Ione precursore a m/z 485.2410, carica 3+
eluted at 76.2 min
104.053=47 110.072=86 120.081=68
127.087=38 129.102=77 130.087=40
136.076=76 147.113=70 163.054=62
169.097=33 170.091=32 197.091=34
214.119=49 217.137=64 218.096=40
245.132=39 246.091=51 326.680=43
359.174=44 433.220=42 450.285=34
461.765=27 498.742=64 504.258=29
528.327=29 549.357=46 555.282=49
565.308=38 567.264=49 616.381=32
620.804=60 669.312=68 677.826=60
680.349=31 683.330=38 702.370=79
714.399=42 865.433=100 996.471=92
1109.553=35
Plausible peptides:
* VNMLMYHDRFK | 0.99
PTMs: none
Elemental formula: C65H100N18O16S2
Calculated monoisotopic mass: 1452.7006 Da
Precursor mass error: +0.4 ppm
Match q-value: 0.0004
Species: Mus musculus
Specificity: one end was not made by the enzyme
Order not shown by the fragments: R9-F10
Fragment matches: 104.053 -> Imm-M, 110.072 -> Imm-H, 120.081 -> Imm-F, 129.102 -> y1-H2O, 130.087 -> y1-NH3, 136.076 -> Imm-Y, 147.113 -> y1, 197.091 -> b2-NH3, 214.119 -> b2, 217.137 -> int ML-CO, 218.096 -> int NM-CO, 245.132 -> int ML, 246.091 -> int NM, 359.174 -> int NML, 433.220 -> y6++, 450.285 -> y3, 498.742 -> y7++, 555.282 -> y8++, 565.308 -> y4, 620.804 -> y9++, 669.312 -> y10-NH3++, 677.826 -> y10++, 702.370 -> y5, 865.433 -> y6, 996.471 -> y7, 1109.553 -> y8

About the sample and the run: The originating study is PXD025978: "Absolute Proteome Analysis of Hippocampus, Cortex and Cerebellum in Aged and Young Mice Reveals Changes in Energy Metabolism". Organism of origin: Mus musculus. Sample conditions: strain: C57BL/10J; extract: SDS lysate, MED FASP LysC and trypsin digest. Proteolysis was carried out with trypsin. Fragmentation was carried out by HCD, with Q Exactive HF as the instrument.